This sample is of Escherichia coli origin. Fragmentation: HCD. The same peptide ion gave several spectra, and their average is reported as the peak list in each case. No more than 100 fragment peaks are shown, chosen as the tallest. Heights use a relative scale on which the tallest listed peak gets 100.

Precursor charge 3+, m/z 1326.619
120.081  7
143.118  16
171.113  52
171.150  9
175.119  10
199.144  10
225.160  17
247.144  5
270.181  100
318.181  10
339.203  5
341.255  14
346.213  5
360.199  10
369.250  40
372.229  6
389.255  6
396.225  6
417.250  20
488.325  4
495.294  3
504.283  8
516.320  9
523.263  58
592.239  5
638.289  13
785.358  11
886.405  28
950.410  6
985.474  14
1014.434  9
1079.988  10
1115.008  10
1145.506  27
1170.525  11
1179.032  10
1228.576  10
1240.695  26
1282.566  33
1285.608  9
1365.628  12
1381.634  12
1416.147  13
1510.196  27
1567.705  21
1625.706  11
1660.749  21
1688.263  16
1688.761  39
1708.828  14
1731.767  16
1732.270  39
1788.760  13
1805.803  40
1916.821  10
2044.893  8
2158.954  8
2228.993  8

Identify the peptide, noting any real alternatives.
AVVVFSGGQDSTTC(cam)LVQALQQYDEVHC(cam)VTFDYGQR
Reliability: secure, 99%

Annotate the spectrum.
y1 at 175.119, y3 at 360.199, y4 at 523.263, y5 at 638.289, y6 at 785.358, y7 at 886.405, y8 at 985.474, y9 at 1145.506, y10 at 1282.566, y11 at 1381.634, y13 at 1625.706, y14 at 1788.760, y15 at 1916.821, y16 at 2044.893, y18 at 2228.993, y18++ at 1115.008, y19++ at 1179.032, y20++ at 1228.576, y29++ at 1688.263, y30++ at 1731.767, b2 at 171.113, b3 at 270.181, b4 at 369.250, b5 at 516.320, y15-NH3++ at 950.410, y16-NH3++ at 1014.434, y19-NH3++ at 1170.525, a2 at 143.118, a4 at 341.255, a5 at 488.325, internal VV-CO at 171.150, internal VV at 199.144, internal VF at 247.144, internal VVF at 346.213, imm(F) at 120.081, y29++ 13C at 1688.761, y30++ 13C at 1732.270

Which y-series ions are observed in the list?
y1, y3, y4, y5, y6, y7, y8, y9, y10, y11, y13, y14, y15, y16, y18, y19, y20, y29 and y30.

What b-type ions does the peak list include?
b2, b3, b4 and b5.